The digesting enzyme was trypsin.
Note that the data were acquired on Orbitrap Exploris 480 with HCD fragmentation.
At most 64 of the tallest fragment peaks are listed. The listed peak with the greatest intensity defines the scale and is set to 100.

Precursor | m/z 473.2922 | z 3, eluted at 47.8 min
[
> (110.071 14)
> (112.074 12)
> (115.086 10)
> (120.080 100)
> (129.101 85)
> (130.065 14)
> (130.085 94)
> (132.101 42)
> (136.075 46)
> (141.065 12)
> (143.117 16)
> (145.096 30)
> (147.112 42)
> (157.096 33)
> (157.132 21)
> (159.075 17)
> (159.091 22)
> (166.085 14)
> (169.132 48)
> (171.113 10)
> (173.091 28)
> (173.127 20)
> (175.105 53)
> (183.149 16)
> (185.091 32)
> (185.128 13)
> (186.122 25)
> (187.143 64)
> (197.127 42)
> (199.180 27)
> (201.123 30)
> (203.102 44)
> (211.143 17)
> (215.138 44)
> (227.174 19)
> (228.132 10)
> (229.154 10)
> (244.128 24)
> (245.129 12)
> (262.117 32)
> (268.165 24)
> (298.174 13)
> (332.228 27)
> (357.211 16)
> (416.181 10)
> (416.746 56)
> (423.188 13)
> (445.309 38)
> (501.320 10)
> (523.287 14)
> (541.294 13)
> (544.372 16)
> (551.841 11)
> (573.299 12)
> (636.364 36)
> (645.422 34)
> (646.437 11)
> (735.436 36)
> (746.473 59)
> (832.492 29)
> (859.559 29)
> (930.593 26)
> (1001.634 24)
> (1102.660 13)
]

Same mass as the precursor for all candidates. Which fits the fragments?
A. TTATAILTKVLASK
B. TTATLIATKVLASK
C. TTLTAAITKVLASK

Final answer: C, TTLTAAITKVLASK. Match counts for b and y ions: 5 for A, 5 for B and 9 for C.

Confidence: 0.99
Ions assigned:
* 129.101 = y(1)-H2O
* 130.085 = y(1)-NH3
* 147.112 = y(1)
* 175.105 = a(2)
* 185.091 = b(2)-H2O
* 201.123 = y(4)-NH3++
* 203.102 = b(2)
* 244.128 = int(TAA)
* 298.174 = b(3)-H2O
* 357.211 = int(LTAA)
* 501.320 = y(10)++
* 541.294 = b(6)-H2O
* 551.841 = y(11)++
* 645.422 = y(6)
* 746.473 = y(7)
* 859.559 = y(8)
* 930.593 = y(9)
* 1001.634 = y(10)